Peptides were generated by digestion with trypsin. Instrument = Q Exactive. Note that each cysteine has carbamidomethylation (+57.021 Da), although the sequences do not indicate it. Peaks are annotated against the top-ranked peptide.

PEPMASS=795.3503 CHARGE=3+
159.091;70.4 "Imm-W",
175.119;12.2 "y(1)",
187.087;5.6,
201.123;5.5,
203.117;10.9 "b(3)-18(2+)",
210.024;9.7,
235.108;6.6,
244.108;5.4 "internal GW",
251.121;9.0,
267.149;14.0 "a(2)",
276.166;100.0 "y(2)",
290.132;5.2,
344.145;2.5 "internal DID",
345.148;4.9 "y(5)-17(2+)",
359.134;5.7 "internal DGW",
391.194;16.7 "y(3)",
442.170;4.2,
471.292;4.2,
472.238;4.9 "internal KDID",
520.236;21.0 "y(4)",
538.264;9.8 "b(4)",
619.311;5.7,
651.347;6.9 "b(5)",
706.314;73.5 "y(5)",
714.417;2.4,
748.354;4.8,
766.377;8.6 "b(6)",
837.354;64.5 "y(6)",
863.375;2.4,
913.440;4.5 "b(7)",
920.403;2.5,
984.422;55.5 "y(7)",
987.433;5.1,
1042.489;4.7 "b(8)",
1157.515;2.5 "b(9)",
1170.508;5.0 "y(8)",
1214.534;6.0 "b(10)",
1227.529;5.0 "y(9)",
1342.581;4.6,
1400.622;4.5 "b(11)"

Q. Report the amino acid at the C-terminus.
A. Arginine, R.

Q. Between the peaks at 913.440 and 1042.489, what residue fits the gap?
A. The peaks are 129.049 apart, matching glutamate (E) with residue mass 129.043.

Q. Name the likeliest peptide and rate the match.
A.
1) FFKDIDFEDGWFMWEDTR (confidence 0.99)

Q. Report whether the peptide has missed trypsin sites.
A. The missed-cleavage count is 1, with no cut after K3.

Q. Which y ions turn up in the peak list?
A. y1, y2, y3, y4, y5, y6, y7, y8 and y9.

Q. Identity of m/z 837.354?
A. The peak at m/z 837.354 belongs to y(6), i.e. the last 6 residues (MWEDTR), charge 1+.